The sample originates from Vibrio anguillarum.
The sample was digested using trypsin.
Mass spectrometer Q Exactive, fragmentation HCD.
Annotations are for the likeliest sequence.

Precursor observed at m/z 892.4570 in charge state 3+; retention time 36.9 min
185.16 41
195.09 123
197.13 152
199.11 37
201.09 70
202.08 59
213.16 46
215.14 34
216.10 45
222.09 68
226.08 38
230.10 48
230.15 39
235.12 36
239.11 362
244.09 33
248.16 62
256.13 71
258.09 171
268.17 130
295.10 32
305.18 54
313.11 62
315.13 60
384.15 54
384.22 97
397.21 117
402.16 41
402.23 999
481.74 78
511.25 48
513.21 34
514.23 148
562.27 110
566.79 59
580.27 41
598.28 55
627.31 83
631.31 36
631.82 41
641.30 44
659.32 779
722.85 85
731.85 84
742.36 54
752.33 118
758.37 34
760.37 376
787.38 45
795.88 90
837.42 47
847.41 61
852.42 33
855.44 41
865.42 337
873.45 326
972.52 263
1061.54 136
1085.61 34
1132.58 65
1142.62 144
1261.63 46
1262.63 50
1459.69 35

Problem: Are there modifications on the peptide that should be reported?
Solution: Yes (carbamidomethylation on C21).

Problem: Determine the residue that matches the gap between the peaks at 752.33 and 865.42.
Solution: A residue mass of 113.08, that of leucine or isoleucine (L/I), matches the observed gap of 113.09.

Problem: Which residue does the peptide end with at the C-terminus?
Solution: The residue is lysine (K).

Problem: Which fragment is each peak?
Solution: y2 (248.16), y3 (305.18), y4 (402.23), y5 (562.27), y6 (659.32), y7 (760.37), y8 (873.45), y9 (972.52), y10 (1085.61), y11 (1142.62), b2 (239.11), b6 (752.33), b7 (865.42), b8++ (481.74), b9 (1061.54), b10 (1132.58), b10++ (566.79), b11 (1261.63), b11++ (631.31), b13++ (731.85), b15++ (795.88), b16++ (852.42), y2-H2O (230.15), y4-H2O (384.22), y6-H2O (641.30), y7-H2O (742.36), y8-H2O (855.44), b7-H2O (847.41), b13-H2O++ (722.85), b14-H2O++ (758.37), a7 (837.42), int. LV-CO (185.16), int. PV (197.13), int. PT (199.11), int. AE (201.09), int. NS (202.08), int. LV (213.16), int. LT (215.14), int. SAG (216.10), int. EN-H2O (226.08), int. PC[Carbamidomethyl]-CO (230.10), int. HP (235.12), int. EN (244.09), int. PGT (256.13), int. PC[Carbamidomethyl] (258.09), int. PVA (268.17), int. AEN (315.13), int. PVAE (397.21), int. AENS (402.16), int. PVAEN (511.25), int. PC[Carbamidomethyl]PGT (513.21), int. PTWE (514.23), int. PVAENS (598.28), int. PTWEL (627.31), b11++ M+1 (631.82), b11 M+1 (1262.63)

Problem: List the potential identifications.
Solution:
#1 THPTWELPVAENSAGLVLTPC[Carbamidomethyl]PGTK - high, 99%

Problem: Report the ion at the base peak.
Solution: The ion observed at m/z 402.23 is y4. It represents the last 4 residues (PGTK), charge 1+.

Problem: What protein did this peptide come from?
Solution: Phosphatase (EAY07_18075, A0AAW4AGT7), residues 2 to 26 (shared; other genes: 3).

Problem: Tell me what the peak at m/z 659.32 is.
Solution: m/z 659.32 is labelled y6, which refers to the last 6 residues (PCPGTK), charge 1+.

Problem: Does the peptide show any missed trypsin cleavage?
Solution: None present.